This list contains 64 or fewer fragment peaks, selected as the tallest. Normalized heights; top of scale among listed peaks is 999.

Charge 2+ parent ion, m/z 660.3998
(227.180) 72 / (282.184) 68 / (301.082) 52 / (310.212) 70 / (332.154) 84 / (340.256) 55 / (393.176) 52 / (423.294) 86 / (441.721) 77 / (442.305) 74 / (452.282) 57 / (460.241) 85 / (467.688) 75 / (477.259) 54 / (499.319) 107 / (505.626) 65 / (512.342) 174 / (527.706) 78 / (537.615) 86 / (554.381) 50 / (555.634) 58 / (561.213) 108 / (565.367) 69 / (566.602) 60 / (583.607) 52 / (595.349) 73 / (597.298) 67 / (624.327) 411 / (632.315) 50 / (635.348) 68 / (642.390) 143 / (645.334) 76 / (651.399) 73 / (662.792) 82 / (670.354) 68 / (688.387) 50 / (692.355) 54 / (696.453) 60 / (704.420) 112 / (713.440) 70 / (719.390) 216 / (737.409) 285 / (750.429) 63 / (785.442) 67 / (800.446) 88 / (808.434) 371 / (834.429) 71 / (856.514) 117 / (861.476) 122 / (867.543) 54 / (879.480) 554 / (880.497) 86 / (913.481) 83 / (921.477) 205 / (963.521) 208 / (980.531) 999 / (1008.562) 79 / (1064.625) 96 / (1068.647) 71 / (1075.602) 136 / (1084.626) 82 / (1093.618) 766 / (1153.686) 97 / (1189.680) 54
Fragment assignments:
ion	m/z
b3	340.256
b4-H2O	423.294
y4-NH3	460.241
y4	477.259
b5	512.342
b6-H2O	565.367
y5	624.327
precursor-H2O^2	651.399
b7	696.453
y6-H2O	719.390
y6	737.409
y7	808.434
y8-H2O	861.476
y8	879.480
y9	980.531
y10-H2O	1075.602
y10	1093.618
y11-NH3	1189.680
Match: LLLTAALFQTTK
Chance of being right: 0.99
Chemical formula: C62H106N14O17; Monoisotopic mass: 1318.7860 Da; Precursor mass error: -0.8 ppm; Backbone bonds with an ion: 7 of 11

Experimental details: Enzymatic digestion was performed using trypsin. Instrument = timsTOF Pro.